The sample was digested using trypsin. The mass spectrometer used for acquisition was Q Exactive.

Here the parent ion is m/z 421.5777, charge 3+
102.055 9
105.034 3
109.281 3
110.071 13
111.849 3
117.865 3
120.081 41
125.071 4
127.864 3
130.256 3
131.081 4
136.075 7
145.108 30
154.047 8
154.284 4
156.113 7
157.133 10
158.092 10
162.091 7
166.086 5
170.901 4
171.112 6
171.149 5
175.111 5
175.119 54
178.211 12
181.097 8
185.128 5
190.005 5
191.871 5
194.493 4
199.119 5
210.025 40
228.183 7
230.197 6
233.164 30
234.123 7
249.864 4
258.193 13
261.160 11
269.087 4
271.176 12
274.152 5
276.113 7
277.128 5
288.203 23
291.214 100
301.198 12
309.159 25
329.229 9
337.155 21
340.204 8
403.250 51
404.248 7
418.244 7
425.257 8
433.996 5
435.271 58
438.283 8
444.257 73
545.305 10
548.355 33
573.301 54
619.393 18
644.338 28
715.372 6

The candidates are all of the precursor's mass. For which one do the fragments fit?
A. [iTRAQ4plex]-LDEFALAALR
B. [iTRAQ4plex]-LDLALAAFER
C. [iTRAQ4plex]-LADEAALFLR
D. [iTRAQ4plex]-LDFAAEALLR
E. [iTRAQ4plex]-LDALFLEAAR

Answer: C
The b and y ions that match come to 3 for A, 2 for B, 11 for C, 3 for D and 3 for E.

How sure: 0.99
Peak annotations:
b3: 444.257
y3: 435.271
y1: 175.119
b4: 573.301
Imm-F: 120.081
y4: 548.355
internal LF-CO: 233.164
cleaved tag: 145.108
b5: 644.338
y2: 288.203
y5: 619.393
b1: 258.193
y2-NH3: 271.176
internal LF: 261.160
y1-NH3: 158.092
internal AL-CO: 157.133
a4: 545.305
b2: 329.229
Imm-E: 102.055
y3-NH3: 418.244
a1: 230.197
b6: 715.372
internal AL: 185.128